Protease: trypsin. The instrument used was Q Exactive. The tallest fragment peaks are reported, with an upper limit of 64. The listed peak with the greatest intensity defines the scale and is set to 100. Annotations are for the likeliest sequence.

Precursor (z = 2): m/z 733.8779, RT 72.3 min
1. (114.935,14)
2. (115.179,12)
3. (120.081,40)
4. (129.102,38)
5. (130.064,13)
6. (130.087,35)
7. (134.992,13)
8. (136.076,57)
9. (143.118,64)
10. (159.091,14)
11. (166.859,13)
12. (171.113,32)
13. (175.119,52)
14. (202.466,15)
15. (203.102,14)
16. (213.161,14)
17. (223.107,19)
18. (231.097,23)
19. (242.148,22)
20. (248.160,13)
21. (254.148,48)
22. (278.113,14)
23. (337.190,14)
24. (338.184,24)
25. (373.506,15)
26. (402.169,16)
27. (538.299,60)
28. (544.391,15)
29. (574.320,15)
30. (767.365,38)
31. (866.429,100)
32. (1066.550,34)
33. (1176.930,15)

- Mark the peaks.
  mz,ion
175.119,y(1)
338.184,y(2)
538.299,y(4)
767.365,y(6)
866.429,y(7)
1066.550,y(9)
171.113,b(2)
254.148,b(3)-H2O
143.118,a(2)
203.102,int TE-CO
213.161,int IV
231.097,int TE
136.076,imm(Y)

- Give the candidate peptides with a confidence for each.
  GLTESIVNDSLYR
Confidence: 99%

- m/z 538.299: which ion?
  Peak m/z 538.299 -> y(4): the last 4 residues (SLYR), charge 1+.